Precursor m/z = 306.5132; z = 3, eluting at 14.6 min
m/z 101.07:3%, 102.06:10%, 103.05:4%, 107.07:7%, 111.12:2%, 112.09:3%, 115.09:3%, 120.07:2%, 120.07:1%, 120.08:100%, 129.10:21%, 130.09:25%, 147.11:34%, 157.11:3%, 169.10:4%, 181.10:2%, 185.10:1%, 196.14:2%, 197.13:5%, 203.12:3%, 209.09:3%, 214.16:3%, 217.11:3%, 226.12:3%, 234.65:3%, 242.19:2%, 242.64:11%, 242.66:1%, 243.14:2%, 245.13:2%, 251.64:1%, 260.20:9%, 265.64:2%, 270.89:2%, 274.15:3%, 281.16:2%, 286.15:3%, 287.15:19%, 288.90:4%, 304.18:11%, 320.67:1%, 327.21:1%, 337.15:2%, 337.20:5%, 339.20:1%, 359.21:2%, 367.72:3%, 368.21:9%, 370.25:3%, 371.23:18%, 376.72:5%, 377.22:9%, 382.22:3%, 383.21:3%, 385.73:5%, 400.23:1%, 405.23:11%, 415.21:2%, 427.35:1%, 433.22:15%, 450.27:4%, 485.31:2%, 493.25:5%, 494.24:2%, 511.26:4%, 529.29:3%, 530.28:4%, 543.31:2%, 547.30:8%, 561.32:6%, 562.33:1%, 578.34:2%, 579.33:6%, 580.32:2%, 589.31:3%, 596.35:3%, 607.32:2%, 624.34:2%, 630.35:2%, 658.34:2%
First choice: FREPQIK 0.99
Formula: C42H68N12O11
Theoretical neutral mass: 916.5131 Da
Share of listed intensity explained: 70%
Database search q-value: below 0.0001
Protein's organism: Saccharomyces cerevisiae
Measured neutral mass: 916.518 Da
Fragment ions: [(101.07, "Imm-Q"), (102.06, "Imm-E"), (112.09, "Imm-R-NH3"), (120.08, "Imm-F"), (129.10, "y1-H2O"), (130.09, "y1-NH3"), (147.11, "y1"), (217.11, "b3 2+"), (226.12, "int. PQ"), (234.65, "y4-NH3 2+"), (242.19, "y2-H2O"), (260.20, "y2"), (265.64, "b4 2+"), (286.15, "int. RE"), (287.15, "b2-NH3"), (304.18, "b2"), (320.67, "b5-H2O 2+"), (339.20, "int. PQI"), (370.25, "y3-H2O"), (371.23, "y3-NH3"), (376.72, "y6-H2O 2+"), (377.22, "y6-NH3 2+"), (383.21, "int. REP"), (385.73, "y6 2+"), (405.23, "a3"), (415.21, "b3-H2O"), (433.22, "b3"), (485.31, "y4"), (511.26, "int. REPQ"), (530.28, "b4"), (596.35, "y5-H2O"), (658.34, "b5")]

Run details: The sample derives from Saccharomyces cerevisiae. Sample details: material: mitochondria; genotype: wild type; method: Orbitrap Exploris 480, DDA positive mode. Peptides were produced with trypsin as the protease. Spectra were acquired by HCD fragmentation.